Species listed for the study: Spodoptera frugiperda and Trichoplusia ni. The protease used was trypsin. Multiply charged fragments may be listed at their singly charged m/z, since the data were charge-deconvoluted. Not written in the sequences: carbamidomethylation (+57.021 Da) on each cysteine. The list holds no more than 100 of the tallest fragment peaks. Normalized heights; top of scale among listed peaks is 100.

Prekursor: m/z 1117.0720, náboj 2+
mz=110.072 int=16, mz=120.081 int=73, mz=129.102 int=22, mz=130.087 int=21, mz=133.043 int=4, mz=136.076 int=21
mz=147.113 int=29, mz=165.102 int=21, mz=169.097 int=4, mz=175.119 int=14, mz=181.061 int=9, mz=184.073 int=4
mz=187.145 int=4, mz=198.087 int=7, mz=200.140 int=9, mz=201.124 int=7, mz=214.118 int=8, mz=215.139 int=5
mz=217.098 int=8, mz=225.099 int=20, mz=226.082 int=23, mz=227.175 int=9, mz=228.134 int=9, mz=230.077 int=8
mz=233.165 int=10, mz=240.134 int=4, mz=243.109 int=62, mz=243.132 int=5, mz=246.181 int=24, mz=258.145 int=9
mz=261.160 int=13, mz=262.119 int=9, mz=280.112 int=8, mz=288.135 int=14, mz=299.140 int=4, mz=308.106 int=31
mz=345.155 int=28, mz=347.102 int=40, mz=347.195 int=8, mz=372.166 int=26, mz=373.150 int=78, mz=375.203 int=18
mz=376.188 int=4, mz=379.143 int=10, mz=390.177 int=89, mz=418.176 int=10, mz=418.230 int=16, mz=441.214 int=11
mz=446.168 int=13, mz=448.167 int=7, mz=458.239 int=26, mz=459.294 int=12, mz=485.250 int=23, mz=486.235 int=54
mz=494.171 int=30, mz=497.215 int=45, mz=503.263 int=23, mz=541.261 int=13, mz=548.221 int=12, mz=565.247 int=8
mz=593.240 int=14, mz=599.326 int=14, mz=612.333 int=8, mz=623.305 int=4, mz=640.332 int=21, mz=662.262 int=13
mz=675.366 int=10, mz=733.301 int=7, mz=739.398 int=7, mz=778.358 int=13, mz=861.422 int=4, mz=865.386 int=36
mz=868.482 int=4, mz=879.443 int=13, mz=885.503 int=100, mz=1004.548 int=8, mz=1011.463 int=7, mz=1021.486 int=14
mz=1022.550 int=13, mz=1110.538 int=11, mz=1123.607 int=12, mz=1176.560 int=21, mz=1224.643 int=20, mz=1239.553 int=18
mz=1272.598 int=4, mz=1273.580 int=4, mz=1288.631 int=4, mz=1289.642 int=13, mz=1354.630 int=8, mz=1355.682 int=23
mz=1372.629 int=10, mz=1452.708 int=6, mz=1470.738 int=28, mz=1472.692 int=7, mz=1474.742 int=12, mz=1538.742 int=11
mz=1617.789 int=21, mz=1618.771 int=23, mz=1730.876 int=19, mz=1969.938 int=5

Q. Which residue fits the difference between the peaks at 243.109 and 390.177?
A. Difference 147.068, in line with phenylalanine (F) (residue mass 147.068).

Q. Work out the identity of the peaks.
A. 110.072 = Imm-H, 120.081 = Imm-F, 129.102 = y1-H2O, 130.087 = y1-NH3, 147.113 = y1, 187.145 = internal-LT-CO, 214.118 = internal-NV, 215.139 = internal-LT, 225.099 = b2-H2O, 226.082 = b2-NH3, 227.175 = internal-LL, 230.077 = internal-DN, 233.165 = internal-FL-CO, 243.109 = b2, 246.181 = y2, 261.160 = internal-FL, 262.119 = internal-NF, 372.166 = b3-H2O, 373.150 = b3-NH3, 375.203 = internal-NFL, 376.188 = internal-LFD, 390.177 = b3, 459.294 = y4, 485.250 = b4-H2O, 486.235 = b4-NH3, 503.263 = b4, 541.261 = internal-PLTDN, 599.326 = b5-NH3, 640.332 = internal-PLTDNV, 675.366 = y6, 861.422 = b7-NH3, 868.482 = y8-NH3, 885.503 = y8, 1004.548 = y9-H2O, 1022.550 = y9, 1110.538 = b9, 1123.607 = y10, 1224.643 = y11, 1355.682 = y12, 1452.708 = y13-H2O, 1470.738 = y13, 1617.789 = y14, 1730.876 = y15, 1969.938 = b17-H2O

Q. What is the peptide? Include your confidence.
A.
  QNFLLFDMTTHPLTDNVVK (near certain, 99%)

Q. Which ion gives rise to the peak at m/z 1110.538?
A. m/z 1110.538, ion b9, the first 9 residues (QNFLLFDMT), charge 1+.